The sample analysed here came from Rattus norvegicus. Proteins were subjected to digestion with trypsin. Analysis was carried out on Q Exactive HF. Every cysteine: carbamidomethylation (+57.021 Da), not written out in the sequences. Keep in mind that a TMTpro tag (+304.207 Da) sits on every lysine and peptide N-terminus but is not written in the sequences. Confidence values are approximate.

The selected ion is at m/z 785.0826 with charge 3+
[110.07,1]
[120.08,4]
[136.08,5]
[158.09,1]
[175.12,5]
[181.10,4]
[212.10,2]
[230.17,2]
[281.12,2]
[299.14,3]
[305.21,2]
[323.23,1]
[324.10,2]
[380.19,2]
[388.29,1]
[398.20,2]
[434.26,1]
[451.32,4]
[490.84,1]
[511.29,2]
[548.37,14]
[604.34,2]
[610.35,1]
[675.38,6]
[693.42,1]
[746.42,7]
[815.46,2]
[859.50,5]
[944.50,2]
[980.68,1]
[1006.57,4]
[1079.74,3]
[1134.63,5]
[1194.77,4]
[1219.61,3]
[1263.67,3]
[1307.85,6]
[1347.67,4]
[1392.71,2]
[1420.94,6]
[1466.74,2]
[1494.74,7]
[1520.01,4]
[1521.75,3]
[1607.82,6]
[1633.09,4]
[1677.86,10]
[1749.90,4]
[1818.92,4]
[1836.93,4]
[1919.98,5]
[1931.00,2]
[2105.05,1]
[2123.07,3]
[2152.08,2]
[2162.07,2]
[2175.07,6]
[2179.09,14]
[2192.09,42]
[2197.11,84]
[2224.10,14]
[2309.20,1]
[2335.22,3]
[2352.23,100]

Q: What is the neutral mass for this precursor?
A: 2352.226 Da, obtained as 3 × (m/z − 1.00728).

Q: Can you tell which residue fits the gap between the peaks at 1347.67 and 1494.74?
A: The gap is 147.07, which matches phenylalanine (F), residue mass 147.07.

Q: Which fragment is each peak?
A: 1677.86 -> y14; 746.42 -> y7; 1494.74 -> b9; 675.38 -> y6; 1607.82 -> b10; 859.50 -> y8; 1919.98 -> y16; 1134.63 -> y10; 175.12 -> y1; 1006.57 -> y9; 1836.93 -> b13; 1347.67 -> b8; 1749.90 -> b12; 1818.92 -> b13-H2O; 120.08 -> F immonium; 1263.67 -> y11; 1521.75 -> y13; 1219.61 -> b7; 1392.71 -> y12; 1466.74 -> a9; 604.34 -> y5; 305.21 -> cleaved tag; 815.46 -> b4-NH3; 944.50 -> b5-NH3; 434.26 -> b1; 158.09 -> y1-NH3

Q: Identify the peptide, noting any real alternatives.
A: ELEREEEQFLAASLQTR
Assignment confidence: firm, 99%